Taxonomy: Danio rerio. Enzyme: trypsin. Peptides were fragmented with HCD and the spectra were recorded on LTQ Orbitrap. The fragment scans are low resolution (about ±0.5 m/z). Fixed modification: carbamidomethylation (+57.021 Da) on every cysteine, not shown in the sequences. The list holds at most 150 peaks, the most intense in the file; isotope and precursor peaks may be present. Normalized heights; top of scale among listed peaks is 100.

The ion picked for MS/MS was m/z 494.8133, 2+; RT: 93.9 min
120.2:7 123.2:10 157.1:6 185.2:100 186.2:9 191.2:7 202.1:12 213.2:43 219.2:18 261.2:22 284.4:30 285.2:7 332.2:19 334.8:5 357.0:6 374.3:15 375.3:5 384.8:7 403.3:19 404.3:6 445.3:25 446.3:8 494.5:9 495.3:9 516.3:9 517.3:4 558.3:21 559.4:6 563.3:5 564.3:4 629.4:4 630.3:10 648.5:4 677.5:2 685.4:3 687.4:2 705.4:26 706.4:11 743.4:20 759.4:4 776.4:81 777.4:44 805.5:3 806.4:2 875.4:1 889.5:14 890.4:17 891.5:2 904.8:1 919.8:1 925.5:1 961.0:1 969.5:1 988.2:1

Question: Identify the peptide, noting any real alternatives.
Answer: VLAFLALNK 0.99

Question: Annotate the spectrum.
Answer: 185.2 a(2) | 776.4 y(7) | 777.4 y(7) isotope | 213.2 b(2) | 705.4 y(6) | 445.3 y(4) | 261.2 y(2) | 558.3 y(5) | 403.3 a(4) | 374.3 y(3) | 889.5 y(8) | 706.4 y(6) isotope | 446.3 y(4) isotope | 120.2 F immonium | 559.4 y(5) isotope | 375.3 y(3) isotope | 759.4 y(7)-NH3 | 687.4 y(6)-H2O